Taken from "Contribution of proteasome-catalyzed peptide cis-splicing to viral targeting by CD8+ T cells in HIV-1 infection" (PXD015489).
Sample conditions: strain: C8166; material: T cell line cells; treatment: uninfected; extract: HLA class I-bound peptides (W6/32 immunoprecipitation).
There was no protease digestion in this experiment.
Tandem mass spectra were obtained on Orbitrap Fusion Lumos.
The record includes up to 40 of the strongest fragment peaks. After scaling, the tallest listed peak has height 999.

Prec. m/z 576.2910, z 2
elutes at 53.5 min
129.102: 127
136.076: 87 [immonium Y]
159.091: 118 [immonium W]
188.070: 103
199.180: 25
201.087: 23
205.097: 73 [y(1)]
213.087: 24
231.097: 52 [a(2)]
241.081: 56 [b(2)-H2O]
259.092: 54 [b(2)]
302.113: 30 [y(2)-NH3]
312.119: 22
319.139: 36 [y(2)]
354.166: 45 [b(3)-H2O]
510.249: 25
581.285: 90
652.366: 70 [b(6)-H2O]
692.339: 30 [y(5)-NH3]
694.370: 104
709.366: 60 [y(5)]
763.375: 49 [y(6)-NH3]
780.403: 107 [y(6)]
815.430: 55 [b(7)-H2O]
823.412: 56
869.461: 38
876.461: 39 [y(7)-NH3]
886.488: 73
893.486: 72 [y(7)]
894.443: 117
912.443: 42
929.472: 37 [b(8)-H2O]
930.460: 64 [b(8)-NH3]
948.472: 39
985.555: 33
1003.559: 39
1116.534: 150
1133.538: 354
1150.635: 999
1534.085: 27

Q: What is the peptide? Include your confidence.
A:
1. EELAKVYNW [0.99]

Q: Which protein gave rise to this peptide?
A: Period circadian protein homolog 3 (PER3, P56645), residues 1153 to 1161.

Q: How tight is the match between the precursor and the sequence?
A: The calculated m/z equals 576.2902; accordingly, the error equals +1.4 ppm.

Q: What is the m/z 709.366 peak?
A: The peak at m/z 709.366 comes from y(5), that is, the last 5 residues (KVYNW), charge 1+.